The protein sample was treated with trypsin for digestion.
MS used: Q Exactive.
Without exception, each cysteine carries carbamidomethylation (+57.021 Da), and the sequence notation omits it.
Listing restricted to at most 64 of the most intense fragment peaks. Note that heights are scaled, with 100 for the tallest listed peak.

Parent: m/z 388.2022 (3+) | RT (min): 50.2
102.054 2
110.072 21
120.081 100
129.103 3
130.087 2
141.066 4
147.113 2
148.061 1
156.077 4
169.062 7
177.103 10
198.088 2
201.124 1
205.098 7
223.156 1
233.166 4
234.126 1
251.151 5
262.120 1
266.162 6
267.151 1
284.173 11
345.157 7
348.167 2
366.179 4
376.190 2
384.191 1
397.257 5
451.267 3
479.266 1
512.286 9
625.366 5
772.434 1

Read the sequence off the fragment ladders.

Charge 3+ and m/z 388.2022 put the neutral mass of the precursor at 1161.585 Da.

In the y series, reading runs from the C-terminus and begins at water plus a proton (19.018):
y1 147.113: +128.095 = K
y2 284.173: +137.060 = H
y3 397.257: +113.084 = L/I
y4 512.286: +115.029 = D
y5 625.366: +113.080 = L/I
y6 772.434: +147.068 = F
The whole peptide (MH+) lies 390.16 above the last y ion, matching residues not identified by this step

Reading, N- to C-terminus: {390.16}FLDLHK (unresolved stretches are given as masses). Read L as L or I.

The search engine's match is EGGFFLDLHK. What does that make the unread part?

390.16: EGGF, 390.154 by calculation
Whole peptide: calculated 1161.582 Da, measured 1161.585.

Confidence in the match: confident
Ion assignments:
| m/z | ion |
|---|---|
| 147.11 | y1 |
| 284.17 | y2 |
| 397.26 | y3 |
| 512.29 | y4 |
| 625.37 | y5 |
| 772.43 | y6 |
| 129.10 | y1-H2O |
| 130.09 | y1-NH3 |
| 266.16 | y2-H2O |
| 169.06 | b2-H2O |
| 102.05 | a1 |
| 177.10 | int GF-CO |
| 205.10 | int GF |
| 223.16 | int LH-CO |
| 251.15 | int LH |
| 262.12 | int GGF |
| 366.18 | int DLH |
| 376.19 | int FLD |
| 479.27 | int LDLH |
| 110.07 | H immonium |
| 120.08 | F immonium |